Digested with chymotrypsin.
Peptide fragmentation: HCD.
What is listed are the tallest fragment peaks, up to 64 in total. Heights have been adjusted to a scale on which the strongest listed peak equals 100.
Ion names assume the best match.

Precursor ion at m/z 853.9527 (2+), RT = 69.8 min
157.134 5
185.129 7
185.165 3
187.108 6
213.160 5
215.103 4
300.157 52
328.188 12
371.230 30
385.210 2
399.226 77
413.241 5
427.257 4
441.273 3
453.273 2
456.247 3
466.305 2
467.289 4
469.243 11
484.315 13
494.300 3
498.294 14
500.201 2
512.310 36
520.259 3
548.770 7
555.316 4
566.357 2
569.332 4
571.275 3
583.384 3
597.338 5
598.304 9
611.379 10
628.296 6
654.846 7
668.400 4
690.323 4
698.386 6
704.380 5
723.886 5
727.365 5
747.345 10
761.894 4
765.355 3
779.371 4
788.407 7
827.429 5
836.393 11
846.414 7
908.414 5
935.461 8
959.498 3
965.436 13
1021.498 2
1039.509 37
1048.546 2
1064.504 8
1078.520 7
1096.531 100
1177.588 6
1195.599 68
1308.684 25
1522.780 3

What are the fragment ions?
[(469.243, "y4"), (597.338, "y5"), (698.386, "y6"), (827.429, "y7"), (1039.509, "y9"), (520.259, "y9^2"), (1096.531, "y10"), (548.770, "y10^2"), (1195.599, "y11"), (598.304, "y11^2"), (1308.684, "y12"), (654.846, "y12^2"), (704.380, "y13^2"), (1522.780, "y14"), (761.894, "y14^2"), (185.129, "b2"), (300.157, "b3"), (399.226, "b4"), (512.310, "b5"), (611.379, "b6"), (668.400, "b7"), (723.886, "b14^2"), (788.407, "b15^2"), (1021.498, "y9-18"), (1078.520, "y10-18"), (1177.588, "y11-18"), (494.300, "b5-18"), (157.134, "a2"), (371.230, "a4"), (484.315, "a5"), (583.384, "a6"), (185.165, "internal-VI-28"), (187.108, "internal-DV-28"), (213.160, "internal-VI"), (215.103, "internal-DV"), (328.188, "internal-LDV"), (427.257, "internal-DVIV"), (441.273, "internal-LDVI"), (571.275, "internal-PDETK")]

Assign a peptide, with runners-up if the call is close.
ALDVIVGPDETKHAEL (almost certain)

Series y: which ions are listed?
y4, y5, y6, y7, y9, y10, y11, y12, y13 and y14.

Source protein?
Protocadherin-12 (PCDH12, Q9NPG4), residues 181 to 196.

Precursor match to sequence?
The deviation from the calculated m/z of 853.9516 is +1.3 ppm.